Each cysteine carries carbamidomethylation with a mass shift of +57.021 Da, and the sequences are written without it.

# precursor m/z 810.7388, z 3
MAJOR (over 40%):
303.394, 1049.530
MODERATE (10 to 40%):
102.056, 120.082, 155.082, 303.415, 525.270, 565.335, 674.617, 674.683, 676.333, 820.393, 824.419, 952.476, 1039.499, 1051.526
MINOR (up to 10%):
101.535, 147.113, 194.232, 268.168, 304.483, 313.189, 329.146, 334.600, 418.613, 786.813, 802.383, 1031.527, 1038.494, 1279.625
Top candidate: LAQEYAGSFALTEPGAGSDAFSLK
Est. probability: 0.90
Explained intensity: 62%; Bond coverage: 10 of 23; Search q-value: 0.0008; Precursor neutral mass: 2429.195 Da; Order not fixed by the main ion series: L1-Q3, E4-A6, G7-S8, F9-A10, T12-E13, G15-A16, G17-D19, A20-L23
Fragment ions: Imm-E = 102.056, Imm-F = 120.082, y1 = 147.113, internal PG = 155.082, b3 = 313.189, internal AQE = 329.146, y11^2 = 525.270, y5 = 565.335, b6 = 676.333, b8-H2O = 802.383, b8 = 820.393, y8 = 824.419, y10 = 952.476, y11-H2O = 1031.527, b10 = 1038.494, b10 isotope = 1039.499, y11 = 1049.530, y13 = 1279.625

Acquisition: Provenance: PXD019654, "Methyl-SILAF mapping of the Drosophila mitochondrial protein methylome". Material from Drosophila melanogaster was analysed. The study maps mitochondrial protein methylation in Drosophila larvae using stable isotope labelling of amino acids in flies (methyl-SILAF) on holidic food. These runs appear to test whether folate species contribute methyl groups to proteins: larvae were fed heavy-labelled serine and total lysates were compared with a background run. The digest was prepared with trypsin. Precursors were fragmented using HCD.